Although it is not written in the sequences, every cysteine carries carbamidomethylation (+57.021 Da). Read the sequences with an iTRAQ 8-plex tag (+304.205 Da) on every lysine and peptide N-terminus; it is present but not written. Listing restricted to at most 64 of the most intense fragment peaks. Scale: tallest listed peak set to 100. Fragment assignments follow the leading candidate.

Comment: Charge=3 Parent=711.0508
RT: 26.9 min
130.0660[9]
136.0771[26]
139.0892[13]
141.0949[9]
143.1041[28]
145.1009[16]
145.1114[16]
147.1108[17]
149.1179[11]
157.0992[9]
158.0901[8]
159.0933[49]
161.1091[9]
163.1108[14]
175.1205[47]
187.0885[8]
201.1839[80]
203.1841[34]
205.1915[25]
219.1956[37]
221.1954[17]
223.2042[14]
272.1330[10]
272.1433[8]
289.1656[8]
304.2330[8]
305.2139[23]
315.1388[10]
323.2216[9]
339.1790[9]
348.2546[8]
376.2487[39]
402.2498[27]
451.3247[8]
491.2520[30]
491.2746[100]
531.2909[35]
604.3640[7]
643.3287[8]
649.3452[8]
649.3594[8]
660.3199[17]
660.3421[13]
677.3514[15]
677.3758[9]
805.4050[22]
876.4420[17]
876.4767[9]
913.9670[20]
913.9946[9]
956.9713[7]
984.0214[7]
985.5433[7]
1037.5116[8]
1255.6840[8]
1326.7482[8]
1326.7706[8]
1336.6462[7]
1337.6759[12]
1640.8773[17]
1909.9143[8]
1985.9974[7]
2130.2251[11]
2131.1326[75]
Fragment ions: y1 +R at 175.1205 | y2 +N at 289.1656 | y3 +I at 402.2498 | y4 +E at 531.2909 | y5 +E at 660.3421 | y7 +YK at 1255.6840 | y8 +A at 1326.7482 | y10 +WQ at 1640.8773 | b1 +A at 376.2487 | b2 +D at 491.2746 | b3 +W at 677.3514 | b4 +Q at 805.4050 | b5 +A at 876.4420 | y1-NH3 at 158.0901 | y2-NH3 at 272.1330 | a1 at 348.2546 | a3 at 649.3594 | Imm-Y at 136.0771 | Imm-W at 159.0933 | whole tag at 305.2139
Possible sequences:
* ADWQAYKEEINR [99%]
Molecular formula: C81[13C]14H147N25[15N]2O28; Calculated mass: 2130.1319 Da; Precursor mass error: -0.6 ppm; Bond coverage: 10 of 11; Source protein: Transcription factor A, mitochondrial (TFAM, A0ABI7ZCS7); Species: Felis catus

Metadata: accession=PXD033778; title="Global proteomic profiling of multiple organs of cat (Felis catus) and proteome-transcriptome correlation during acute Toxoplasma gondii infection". The sample analysed here came from Felis catus. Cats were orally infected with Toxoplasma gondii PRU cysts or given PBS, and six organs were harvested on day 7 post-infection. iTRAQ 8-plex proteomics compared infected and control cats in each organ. Experimental condition: time: 7 days post-infection. The protease here was trypsin. Spectra were acquired on TripleTOF 5600.